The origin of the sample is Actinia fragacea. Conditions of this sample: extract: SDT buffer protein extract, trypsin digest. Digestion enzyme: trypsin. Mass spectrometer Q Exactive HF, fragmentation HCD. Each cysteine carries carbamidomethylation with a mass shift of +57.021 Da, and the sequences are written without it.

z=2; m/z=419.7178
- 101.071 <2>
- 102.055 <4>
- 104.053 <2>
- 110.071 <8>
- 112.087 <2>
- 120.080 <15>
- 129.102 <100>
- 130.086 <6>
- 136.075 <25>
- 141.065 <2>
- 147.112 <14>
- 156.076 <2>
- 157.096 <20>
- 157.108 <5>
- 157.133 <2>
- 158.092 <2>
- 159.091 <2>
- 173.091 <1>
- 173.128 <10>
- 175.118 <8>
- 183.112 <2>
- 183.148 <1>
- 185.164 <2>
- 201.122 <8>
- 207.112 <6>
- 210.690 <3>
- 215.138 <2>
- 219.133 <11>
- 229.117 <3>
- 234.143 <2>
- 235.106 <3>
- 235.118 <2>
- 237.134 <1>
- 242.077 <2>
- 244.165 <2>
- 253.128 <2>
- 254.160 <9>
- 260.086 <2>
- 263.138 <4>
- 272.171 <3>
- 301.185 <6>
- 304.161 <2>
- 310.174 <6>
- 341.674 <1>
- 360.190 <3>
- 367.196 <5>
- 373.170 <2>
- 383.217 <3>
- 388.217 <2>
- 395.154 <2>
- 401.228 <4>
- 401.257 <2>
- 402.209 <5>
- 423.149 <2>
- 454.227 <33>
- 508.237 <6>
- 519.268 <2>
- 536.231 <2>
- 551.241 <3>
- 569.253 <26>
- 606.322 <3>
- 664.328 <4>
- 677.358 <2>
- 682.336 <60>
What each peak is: y1 +K at 147.11 | y2 +Y at 310.17 | y3 +G at 367.20 | y4 +S at 454.23 | y5 +D at 569.25 | y6 +L at 682.34 | y6++ at 341.67 | b2 +GV at 157.10 | y1-NH3 at 130.09 | y5-H2O at 551.24 | y6-H2O at 664.33 | a2 at 129.10 | int LD-CO at 201.12 | int LD at 229.12 | int DSG-H2O at 242.08 | int DSG at 260.09 | int LDSG at 373.17 | int DSGY at 423.15 | Y immonium at 136.08
ID: GVLDSGYK
Estimated probability: 99%
Calculated monoisotopic mass: 837.4232 Da
Precursor error: -2.6 ppm
Explained intensity: 66%
Backbone bonds with an ion: 6 of 7
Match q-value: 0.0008
Protein: Proteasome subunit beta (LOC116296427, A0A6P8HV76)
Residues: 211-218
Neutral mass: 837.421 Da